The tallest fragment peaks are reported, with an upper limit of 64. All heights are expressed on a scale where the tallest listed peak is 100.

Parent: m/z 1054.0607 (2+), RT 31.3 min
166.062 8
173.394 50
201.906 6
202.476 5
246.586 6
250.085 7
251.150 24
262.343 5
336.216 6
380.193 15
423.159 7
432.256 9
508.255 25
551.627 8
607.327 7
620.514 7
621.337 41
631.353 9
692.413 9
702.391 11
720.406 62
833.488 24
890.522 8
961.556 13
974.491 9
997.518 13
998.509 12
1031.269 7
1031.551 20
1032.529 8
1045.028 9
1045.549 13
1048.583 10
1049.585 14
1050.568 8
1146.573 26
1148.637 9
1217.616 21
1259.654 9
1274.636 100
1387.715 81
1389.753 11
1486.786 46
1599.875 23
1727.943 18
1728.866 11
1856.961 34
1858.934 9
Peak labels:
  1274.636 y13
  1387.715 y14
  720.406 b6
  1486.786 y15
  621.337 b5
  1856.961 y18
  1146.573 y11
  508.255 b4
  833.488 b7
  251.150 b2
  1599.875 y16
  1217.616 y12
  1031.551 y10
  1727.943 y17
  380.193 b3
  1045.549 prec-17^2
  997.518 y19^2
  961.556 b9
  702.391 y7
  432.256 y4
  631.353 y6
  692.413 a6
  1259.654 b12-17
  890.522 b8
Top candidate: IHEQLVLGADTVEAAQGISR
Estimated confidence: very strong, 99%
Chemical formula: C90H151N27O31 | Theoretical neutral mass: 2106.1069 Da | Bonds covered: 13 of 19 | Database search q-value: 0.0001 | Protein match: SPBc2 prophage-derived glycosyltransferase SunS (sunS1, A0A0D8FWE2) | Location: 244-263 | Organism: Ferrimicrobium acidiphilum | Neutral mass: 2106.107 Da

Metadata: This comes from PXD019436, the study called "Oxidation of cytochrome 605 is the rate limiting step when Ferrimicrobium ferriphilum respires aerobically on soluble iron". The biological material was derived from Ferrimicrobium acidiphilum DSM 19497. Sample details: run type: fraction series; strain: DSM 19497; material: cells; fraction: basic reverse phase fraction 10. The peptides come from proteins digested with trypsin. Instrument used: Orbitrap Fusion. Fragmentation used: HCD.